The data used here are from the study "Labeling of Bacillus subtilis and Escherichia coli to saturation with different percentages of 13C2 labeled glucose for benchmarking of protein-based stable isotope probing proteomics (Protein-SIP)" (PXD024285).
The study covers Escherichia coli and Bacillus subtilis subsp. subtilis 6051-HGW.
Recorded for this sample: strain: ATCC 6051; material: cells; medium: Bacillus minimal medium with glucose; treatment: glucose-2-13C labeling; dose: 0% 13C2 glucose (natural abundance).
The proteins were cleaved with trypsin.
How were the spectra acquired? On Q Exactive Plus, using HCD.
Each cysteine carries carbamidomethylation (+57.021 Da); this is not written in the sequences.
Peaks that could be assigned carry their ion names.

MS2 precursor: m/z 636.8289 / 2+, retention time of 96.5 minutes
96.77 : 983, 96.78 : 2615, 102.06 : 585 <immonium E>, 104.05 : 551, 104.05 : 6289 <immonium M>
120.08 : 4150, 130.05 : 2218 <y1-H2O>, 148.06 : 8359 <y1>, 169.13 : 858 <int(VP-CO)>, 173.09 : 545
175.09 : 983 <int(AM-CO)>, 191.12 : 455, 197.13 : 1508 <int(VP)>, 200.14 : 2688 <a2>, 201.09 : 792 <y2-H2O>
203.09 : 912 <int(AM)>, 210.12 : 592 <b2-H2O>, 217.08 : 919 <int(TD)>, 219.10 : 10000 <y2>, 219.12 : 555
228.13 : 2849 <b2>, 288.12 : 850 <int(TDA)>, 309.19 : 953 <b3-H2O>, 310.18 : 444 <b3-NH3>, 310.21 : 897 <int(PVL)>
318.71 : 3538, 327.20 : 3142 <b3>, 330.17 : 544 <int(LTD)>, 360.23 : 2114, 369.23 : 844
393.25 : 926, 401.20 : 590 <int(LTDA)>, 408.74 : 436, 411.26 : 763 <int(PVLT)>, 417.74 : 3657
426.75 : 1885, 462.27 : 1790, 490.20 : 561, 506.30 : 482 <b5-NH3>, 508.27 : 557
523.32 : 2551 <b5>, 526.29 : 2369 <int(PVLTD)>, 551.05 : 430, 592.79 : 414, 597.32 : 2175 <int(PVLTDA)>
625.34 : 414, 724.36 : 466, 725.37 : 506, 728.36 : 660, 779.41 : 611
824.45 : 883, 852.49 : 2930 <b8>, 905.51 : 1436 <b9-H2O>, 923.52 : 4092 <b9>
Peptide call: QVVPVLTDAMAE (confidence 0.99)
Modifications: none | Elemental formula: C55H93N13O19S | Matched intensity: 68% | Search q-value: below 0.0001 | Protein: Manganese-dependent inorganic pyrophosphatase (ppaC, P37487) | Residues: 298-309 | Precursor neutral mass: 1271.643 Da